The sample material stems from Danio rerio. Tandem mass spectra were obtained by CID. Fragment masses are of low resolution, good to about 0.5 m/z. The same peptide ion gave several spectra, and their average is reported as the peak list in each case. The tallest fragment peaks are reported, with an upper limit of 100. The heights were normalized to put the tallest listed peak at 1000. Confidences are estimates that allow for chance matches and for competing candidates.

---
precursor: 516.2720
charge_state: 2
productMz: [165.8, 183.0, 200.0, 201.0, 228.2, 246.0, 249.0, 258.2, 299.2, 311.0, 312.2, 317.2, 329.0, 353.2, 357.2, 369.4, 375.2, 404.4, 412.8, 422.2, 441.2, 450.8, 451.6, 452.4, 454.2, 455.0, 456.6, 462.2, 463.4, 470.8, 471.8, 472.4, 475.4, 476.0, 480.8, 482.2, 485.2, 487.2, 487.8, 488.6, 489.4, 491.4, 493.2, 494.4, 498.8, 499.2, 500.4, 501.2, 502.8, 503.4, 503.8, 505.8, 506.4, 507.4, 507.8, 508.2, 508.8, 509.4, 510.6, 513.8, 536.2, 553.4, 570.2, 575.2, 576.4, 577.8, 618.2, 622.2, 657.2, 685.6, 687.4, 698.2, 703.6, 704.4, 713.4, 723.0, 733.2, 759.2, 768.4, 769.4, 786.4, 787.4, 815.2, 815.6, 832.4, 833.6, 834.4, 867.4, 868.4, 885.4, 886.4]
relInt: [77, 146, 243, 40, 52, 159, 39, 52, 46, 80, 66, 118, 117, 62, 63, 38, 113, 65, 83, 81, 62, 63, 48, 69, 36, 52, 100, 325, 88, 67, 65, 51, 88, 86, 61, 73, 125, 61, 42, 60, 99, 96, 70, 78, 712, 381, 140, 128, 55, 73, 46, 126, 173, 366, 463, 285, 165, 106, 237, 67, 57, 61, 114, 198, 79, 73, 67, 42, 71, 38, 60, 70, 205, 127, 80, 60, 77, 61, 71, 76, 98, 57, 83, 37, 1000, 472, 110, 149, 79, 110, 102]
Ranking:
- AQEQLSEVK (0.99)
PTMs: none; Chemical formula: C43H74N12O17; Backbone bonds with an ion: 7 of 8
Peaks accounted for: y7 = 832.4 | y7 isotope = 833.6 | precursor-18^2+ = 507.4 | y4 = 462.2 | b2 = 200.0 | y5 = 575.2 | y2 = 246.0 | b8-18 = 867.4 | b2-17 = 183.0 | b3 = 329.0 | b5 = 570.2 | y3 = 375.2 | b8 = 885.4 | b7 = 786.4 | y4 isotope = 463.4 | b3-18 = 311.0 | b6 = 657.2 | y3-18 = 357.2 | b7 isotope = 787.4